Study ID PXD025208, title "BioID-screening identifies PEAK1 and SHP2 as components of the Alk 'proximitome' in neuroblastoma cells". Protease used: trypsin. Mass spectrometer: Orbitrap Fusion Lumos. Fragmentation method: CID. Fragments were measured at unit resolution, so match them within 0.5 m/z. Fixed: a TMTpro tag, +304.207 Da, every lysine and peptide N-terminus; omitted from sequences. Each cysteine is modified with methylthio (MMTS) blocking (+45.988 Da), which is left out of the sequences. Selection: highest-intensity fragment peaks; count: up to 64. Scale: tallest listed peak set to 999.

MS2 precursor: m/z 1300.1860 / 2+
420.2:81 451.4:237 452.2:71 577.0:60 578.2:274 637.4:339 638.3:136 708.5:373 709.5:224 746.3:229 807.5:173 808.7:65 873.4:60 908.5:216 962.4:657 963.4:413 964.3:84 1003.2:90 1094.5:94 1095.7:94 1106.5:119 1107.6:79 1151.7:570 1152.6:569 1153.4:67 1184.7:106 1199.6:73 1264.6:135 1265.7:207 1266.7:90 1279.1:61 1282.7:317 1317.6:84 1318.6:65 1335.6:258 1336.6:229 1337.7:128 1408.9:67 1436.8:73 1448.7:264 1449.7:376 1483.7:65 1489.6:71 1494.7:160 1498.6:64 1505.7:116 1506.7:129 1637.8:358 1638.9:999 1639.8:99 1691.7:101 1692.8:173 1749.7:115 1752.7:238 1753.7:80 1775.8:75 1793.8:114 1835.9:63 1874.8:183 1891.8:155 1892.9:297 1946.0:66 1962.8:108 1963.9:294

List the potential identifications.
DSAPATDGSGTALGWTVAWK [near certain]

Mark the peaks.
962.4 (b7); 1151.7 (y7); 963.4 (b7 13C); 708.5 (y3); 1637.8 (y13); 637.4 (y2); 578.2 (b3); 1448.7 (b13); 1335.6 (b12 or y9); 1752.7 (y14); 451.4 (y1); 746.3 (b5); 709.5 (y3 13C); 908.5 (y5); 807.5 (y4); 1891.8 (b17); 638.3 (y2 13C); 1264.6 (y8 or b11); 1506.7 (b14 13C); 1106.5 (b9); 1505.7 (b14); 1962.8 (b18); 1691.7 (b15); 1094.5 (y6); 1317.6 (b12-H2O); 420.2 (b1); 1753.7 (y14 13C); 1107.6 (b9 13C); 1775.8 (b16-NH3); 1436.8 (y10); 452.2 (y1 13C); 1946.0 (b18-NH3); 1835.9 (y15-H2O)

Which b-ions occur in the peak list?
b1, b3, b5, b7, b9, b13, b14, b15, b17 and b18.

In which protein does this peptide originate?
Streptavidin (P22629, Streptomyces avidinii), residues 85 to 104.

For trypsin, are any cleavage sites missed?
None present.